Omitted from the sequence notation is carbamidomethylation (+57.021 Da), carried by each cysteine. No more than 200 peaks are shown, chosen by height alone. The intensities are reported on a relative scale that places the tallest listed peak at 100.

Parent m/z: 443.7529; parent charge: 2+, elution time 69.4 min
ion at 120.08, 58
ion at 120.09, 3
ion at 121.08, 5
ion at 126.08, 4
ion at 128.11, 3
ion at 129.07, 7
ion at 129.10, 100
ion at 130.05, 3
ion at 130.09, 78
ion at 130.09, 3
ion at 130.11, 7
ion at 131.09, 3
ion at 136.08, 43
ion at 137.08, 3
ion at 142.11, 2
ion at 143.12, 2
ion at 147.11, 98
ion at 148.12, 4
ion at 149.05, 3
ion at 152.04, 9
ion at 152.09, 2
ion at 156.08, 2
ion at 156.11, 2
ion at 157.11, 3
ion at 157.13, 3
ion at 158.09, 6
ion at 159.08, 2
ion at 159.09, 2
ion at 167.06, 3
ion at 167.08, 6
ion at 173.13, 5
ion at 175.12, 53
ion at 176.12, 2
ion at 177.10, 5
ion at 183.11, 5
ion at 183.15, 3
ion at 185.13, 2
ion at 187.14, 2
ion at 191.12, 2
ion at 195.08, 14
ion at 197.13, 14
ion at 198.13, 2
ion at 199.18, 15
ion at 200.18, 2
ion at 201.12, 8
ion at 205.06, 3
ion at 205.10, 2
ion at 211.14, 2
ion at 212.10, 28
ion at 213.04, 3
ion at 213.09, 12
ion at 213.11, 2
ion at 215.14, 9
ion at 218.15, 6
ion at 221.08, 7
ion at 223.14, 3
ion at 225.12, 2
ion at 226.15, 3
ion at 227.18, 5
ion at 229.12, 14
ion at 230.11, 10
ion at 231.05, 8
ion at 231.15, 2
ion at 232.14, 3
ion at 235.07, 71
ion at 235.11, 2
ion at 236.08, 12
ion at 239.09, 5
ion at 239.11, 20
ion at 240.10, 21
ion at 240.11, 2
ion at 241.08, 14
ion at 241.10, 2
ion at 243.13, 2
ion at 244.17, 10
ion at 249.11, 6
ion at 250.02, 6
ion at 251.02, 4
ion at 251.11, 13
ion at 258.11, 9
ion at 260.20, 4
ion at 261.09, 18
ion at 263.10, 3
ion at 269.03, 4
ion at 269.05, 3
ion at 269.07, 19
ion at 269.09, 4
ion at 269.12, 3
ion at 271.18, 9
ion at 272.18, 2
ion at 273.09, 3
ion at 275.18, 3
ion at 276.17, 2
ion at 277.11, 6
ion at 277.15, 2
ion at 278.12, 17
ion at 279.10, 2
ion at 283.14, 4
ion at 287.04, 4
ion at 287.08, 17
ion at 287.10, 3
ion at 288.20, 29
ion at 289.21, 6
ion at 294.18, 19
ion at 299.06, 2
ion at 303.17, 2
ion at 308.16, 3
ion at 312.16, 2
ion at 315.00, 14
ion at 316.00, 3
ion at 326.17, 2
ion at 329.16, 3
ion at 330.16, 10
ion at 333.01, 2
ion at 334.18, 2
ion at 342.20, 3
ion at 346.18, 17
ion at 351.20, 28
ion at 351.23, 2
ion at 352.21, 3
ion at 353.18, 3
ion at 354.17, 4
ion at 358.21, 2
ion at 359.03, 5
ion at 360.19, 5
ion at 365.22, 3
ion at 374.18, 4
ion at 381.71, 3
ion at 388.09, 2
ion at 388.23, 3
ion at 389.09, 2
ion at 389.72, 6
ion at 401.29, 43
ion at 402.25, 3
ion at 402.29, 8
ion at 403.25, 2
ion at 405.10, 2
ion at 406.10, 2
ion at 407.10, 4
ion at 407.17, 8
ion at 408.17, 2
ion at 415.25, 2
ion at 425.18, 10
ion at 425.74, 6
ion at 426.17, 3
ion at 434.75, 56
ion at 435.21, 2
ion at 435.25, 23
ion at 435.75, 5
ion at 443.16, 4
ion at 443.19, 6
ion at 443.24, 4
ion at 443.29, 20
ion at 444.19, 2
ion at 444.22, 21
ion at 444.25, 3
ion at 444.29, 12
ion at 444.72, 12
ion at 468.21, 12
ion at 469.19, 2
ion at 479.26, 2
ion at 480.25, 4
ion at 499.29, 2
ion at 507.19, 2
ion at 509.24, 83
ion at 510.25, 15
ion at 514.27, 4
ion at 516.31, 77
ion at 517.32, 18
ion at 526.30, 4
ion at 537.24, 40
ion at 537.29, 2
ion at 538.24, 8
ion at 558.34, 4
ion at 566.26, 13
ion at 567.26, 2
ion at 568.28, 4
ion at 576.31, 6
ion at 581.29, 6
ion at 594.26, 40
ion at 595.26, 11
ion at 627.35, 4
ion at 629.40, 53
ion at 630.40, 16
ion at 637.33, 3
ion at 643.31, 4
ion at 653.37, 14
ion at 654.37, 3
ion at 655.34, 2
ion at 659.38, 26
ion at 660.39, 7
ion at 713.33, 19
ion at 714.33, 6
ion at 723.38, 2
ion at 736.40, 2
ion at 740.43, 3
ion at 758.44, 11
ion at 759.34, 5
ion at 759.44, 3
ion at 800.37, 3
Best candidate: QEIDILR
ID confidence: 0.99
PTMs: none
Chemical formula: C38H67N11O13
Precursor error: -0.8 ppm
Share of listed intensity explained: 25%
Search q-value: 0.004
Species: Homo sapiens
Labelled peaks: 157.11 [y1-18]; 158.09 [y1-17]; 175.12 [y1]; 176.12 [y1 13C]; 230.11 [a2]; 240.10 [b2-18]; 241.08 [b2-17]; 241.10 [b2-18 13C]; 258.11 [b2]; 271.18 [y2-17]; 272.18 [y2-17 13C]; 288.20 [y2]; 289.21 [y2 13C]; 342.20 [internal-IDI]; 353.18 [b3-18]; 354.17 [b3-17]; 401.29 [y3]; 402.29 [y3 13C]; 434.75 [p-18^2+]; 435.25 [p-18^2+ 13C]; 435.75 [p-18^2+ 13C2]; 468.21 [b4-18]; 469.19 [b4-17]; 499.29 [y4-17]; 516.31 [y4]; 517.32 [y4 13C]; 581.29 [b5-18]; 629.40 [y5]; 630.40 [y5 13C]; 740.43 [y6-18]; 758.44 [y6]; 759.44 [y6 13C]

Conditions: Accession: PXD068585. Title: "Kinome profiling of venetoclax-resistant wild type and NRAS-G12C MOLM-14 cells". Biological source: Homo sapiens. Sample details: strain: MOLM-14; material: cells; genotype: NRAS G12C; extract: multiplexed kinase inhibitor bead enrichment. Protease for the digest: trypsin. MS instrument: Q Exactive HF | fragmentation: HCD.